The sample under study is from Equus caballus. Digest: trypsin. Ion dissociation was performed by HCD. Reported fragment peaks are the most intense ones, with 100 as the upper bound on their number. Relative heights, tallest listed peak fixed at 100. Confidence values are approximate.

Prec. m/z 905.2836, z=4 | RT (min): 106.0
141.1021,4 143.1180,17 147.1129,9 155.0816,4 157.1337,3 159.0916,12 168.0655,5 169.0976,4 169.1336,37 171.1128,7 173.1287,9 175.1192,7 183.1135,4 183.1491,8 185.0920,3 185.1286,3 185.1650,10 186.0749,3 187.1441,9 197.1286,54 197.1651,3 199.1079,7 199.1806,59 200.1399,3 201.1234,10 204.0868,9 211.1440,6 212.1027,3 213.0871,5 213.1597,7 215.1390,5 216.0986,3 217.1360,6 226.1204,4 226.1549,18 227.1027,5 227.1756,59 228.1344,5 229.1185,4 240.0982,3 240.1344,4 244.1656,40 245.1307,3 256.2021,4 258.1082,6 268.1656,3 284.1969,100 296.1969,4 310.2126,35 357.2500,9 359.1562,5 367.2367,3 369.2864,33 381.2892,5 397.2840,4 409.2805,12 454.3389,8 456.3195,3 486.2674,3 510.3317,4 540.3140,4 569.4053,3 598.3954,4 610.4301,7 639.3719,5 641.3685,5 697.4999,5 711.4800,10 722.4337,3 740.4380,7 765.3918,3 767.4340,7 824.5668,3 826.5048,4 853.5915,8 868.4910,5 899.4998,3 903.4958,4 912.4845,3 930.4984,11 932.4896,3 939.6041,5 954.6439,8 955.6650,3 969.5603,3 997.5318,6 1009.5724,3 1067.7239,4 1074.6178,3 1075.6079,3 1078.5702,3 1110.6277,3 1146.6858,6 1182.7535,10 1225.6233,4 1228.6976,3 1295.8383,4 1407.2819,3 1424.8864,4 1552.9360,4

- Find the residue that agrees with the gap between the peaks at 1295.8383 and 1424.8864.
  The step is 129.0481; glutamate (E) has residue mass 129.0426 and matches it.

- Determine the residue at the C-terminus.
  K = lysine.

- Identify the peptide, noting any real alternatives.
  ILGIPVIVTEQYPKGLGSTVQEIDLTGVKLVLPK 0.99

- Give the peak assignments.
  {"y1": 147.1129, "y2": 244.1656, "y3": 357.2500, "y4": 456.3195, "y5": 569.4053, "y6": 697.4999, "y8": 853.5915, "y9": 954.6439, "y10": 1067.7239, "y11": 1182.7535, "y12": 1295.8383, "y13": 1424.8864, "y14": 1552.9360, "y15(2+)": 826.5048, "y22(2+)": 1146.6858, "y26(2+)": 1407.2819, "y30(3+)": 1074.6178, "b2": 227.1756, "b3": 284.1969, "b4": 397.2840, "y2-18": 226.1549, "a2": 199.1806, "a3": 256.2021, "a4": 369.2864, "int. GLG": 228.1344, "int. GIP": 268.1656, "int. IPV": 310.2126, "int. TEQ": 359.1562, "int. GIPV": 367.2367, "int. PVIV": 409.2805, "int. KLVL": 454.3389, "int. PVIVT": 510.3317, "int. PKGLGS": 540.3140, "int. PVIVTE": 639.3719}

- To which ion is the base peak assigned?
  It is b3 at m/z 284.1969: the first 3 residues (ILG), charge 1+.

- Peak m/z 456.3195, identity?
  The annotation at m/z 456.3195 is y4, which stands for the last 4 residues (VLPK), charge 1+.

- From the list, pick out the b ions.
  b2, b3 and b4.

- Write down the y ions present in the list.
  y1, y2, y3, y4, y5, y6, y8, y9, y10, y11, y12, y13, y14, y15, y22, y26 and y30.